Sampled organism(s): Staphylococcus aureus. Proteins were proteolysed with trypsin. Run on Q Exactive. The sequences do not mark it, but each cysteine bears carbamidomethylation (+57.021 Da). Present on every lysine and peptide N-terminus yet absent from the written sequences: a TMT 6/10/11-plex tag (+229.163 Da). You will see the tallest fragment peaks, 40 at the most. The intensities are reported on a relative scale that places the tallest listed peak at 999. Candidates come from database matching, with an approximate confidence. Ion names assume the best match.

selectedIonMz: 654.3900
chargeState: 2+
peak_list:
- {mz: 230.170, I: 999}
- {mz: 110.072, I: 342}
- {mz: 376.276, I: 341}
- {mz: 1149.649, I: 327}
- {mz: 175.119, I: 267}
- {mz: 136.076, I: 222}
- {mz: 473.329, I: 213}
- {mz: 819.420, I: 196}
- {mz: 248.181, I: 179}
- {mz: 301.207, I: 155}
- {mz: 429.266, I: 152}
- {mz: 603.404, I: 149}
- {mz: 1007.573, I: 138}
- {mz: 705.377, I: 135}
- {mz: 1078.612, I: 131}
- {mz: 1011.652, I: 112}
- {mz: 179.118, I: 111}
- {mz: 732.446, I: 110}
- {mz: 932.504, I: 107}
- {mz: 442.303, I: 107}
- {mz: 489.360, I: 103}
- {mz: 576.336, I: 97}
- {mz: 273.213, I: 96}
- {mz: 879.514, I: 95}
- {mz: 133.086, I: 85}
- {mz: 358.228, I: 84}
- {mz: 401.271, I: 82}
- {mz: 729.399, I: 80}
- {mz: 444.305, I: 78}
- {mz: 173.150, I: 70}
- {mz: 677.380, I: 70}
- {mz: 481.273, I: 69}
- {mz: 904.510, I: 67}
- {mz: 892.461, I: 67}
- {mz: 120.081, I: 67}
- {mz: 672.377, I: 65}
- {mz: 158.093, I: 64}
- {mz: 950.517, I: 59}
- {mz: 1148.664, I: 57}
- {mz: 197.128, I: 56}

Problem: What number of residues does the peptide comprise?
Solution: Number of residues: 8.

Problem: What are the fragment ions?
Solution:
120.081	imm(F)
230.170	intact tag
273.213	a1+
301.207	b1+
358.228	b2+
376.276	y1+
401.271	a3+
429.266	b3+
489.360	y2+
576.336	b4+
603.404	y3+
677.380	a5+
705.377	b5+
732.446	y4+
819.420	b6+
879.514	y5+
904.510	a7+
932.504	b7+
1007.573	y7+

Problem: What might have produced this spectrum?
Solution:
- AGAFENLK | 0.99

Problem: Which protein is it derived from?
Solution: Probable cadmium-transporting ATPase (cadA, P37386), residues 65 to 72 (shared; other genes: 10).

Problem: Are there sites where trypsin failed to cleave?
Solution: No site was missed.